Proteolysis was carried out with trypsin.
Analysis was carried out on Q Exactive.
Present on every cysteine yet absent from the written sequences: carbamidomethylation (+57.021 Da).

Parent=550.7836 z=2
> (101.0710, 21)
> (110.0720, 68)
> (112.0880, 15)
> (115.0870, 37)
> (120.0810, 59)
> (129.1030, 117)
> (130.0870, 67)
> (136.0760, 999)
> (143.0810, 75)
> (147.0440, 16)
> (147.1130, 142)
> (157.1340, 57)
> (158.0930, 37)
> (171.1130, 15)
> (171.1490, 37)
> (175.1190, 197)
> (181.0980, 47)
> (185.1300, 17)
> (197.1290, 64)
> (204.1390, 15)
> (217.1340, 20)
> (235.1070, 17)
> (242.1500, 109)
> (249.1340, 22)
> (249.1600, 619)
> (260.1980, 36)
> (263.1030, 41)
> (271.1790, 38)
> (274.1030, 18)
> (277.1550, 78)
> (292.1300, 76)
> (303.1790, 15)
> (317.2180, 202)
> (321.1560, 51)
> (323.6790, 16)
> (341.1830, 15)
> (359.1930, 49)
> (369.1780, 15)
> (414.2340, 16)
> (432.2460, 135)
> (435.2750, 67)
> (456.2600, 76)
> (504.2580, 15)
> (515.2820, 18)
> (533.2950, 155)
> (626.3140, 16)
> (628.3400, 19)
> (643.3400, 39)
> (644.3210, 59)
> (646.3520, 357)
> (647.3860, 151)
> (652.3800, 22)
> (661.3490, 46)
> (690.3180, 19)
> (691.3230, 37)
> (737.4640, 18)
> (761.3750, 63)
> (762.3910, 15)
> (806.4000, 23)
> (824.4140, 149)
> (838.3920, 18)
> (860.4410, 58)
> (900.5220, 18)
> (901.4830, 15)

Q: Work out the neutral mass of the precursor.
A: (m/z − 1.00728) × 2 = 1099.553 Da.

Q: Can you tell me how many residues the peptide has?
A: Number of residues: 9.

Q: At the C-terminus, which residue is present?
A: The residue is lysine (K).

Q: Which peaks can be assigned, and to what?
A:
- 101.0710: immonium Q
- 129.1030: y1-H2O
- 130.0870: y1-NH3
- 136.0760: immonium Y
- 147.1130: y1
- 171.1130: internal-GI
- 249.1600: a2
- 260.1980: y2
- 274.1030: internal-TN[Deamidated]G
- 277.1550: b2
- 292.1300: internal-YQ
- 317.2180: y3
- 414.2340: y4-H2O
- 432.2460: y4
- 515.2820: y5-H2O
- 533.2950: y5
- 643.3400: y6-H2O
- 644.3210: y6-NH3
- 661.3490: y6
- 806.4000: y7-H2O
- 824.4140: y7

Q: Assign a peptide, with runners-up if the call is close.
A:
1) YIYQTN[Deamidated]GIK (99%)

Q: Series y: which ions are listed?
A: y1, y2, y3, y4, y5, y6 and y7.

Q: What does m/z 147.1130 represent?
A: m/z 147.1130 is identified as y1, representing the last residue (K), charge 1+.

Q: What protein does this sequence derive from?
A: Mitochondrial DNA replication protein YHM2 (NCU01689, V5INK3), residues 265 to 273.

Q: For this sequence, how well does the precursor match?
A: Referenced to the computed m/z of 550.7848, the error is -2.1 ppm.